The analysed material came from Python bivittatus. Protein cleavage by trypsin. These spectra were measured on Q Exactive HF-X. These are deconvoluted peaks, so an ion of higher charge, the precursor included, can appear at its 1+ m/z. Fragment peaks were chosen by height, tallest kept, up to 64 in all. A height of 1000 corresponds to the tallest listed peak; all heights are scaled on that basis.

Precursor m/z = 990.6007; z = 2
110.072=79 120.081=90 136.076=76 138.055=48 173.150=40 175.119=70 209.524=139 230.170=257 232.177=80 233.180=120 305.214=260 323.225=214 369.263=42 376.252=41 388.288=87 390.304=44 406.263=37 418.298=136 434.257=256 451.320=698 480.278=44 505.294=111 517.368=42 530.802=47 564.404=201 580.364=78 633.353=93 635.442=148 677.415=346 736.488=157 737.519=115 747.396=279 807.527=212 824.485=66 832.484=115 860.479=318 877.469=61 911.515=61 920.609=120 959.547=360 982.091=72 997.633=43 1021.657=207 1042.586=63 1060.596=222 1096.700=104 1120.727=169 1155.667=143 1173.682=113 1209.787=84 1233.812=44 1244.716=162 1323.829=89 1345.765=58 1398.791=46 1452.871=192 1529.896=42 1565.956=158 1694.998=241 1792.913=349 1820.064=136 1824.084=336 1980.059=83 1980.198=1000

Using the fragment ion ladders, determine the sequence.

The 2+ precursor at m/z 990.6007 corresponds to a neutral mass of 1979.187 Da.

From a start of water plus a proton (19.018), the y ions read from the C-terminal end:
y1 451.320: +432.302 = K(+304.21)
y2 564.404: +113.084 = L/I
y3 635.442: +71.038 = A
y4 736.488: +101.046 = T
y5 807.527: +71.039 = A
y6 920.609: +113.082 = L/I
y7 1021.657: +101.048 = T
y8 1120.727: +99.070 = V
y9 1233.812: +113.085 = L/I
The last y ion falls 746.38 short of MH+, which corresponds to residues left unassigned

b series, read from the N-terminus, beginning at a proton (1.007):
b1 434.257: +433.250 = a gap consistent with E, after taking off the terminal +304.21
b2 505.294: +71.037 = A
b3 633.353: +128.059 = Q
b4 747.396: +114.043 = N
b5 860.479: +113.083 = L/I
b6 959.547: +99.068 = V
b7 1060.596: +101.049 = T
b8 1173.682: +113.086 = L/I
b9 1244.716: +71.034 = A
b10 1345.765: +101.049 = T
b12 1529.896: +184.131 = a gap that could be A + L/I
MH+ less water exceeds the last b ion by 432.29, corresponding to K(+304.21)

Putting the steps together: {433.250}AQNLVTLATALK[TMTpro]. This is not a full sequence. Any L could be I.

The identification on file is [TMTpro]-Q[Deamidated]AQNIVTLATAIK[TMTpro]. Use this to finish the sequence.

433.250: [TMTpro]-Q[Deamidated], 433.250 by calculation
Calculated mass 1979.191 Da; observed 1979.187 Da.

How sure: 99%
Peak annotations: whole tag (305.214), a(1) (406.263), b(1) (434.257), y(1) (451.320), b(2) (505.294), y(2) (564.404), b(3) (633.353), y(3) (635.442), y(4) (736.488), b(4) (747.396), y(5) (807.527), a(5) (832.484), b(5) (860.479), y(6) (920.609), b(6) (959.547), p-NH3 2+ (982.091), y(7) (1021.657), b(7)-H2O (1042.586), b(7) (1060.596), y(8) (1120.727), b(8)-H2O (1155.667), b(8) (1173.682), y(9) (1233.812), b(9) (1244.716), b(10) (1345.765), b(11)-H2O (1398.791), b(12) (1529.896), p (1980.198)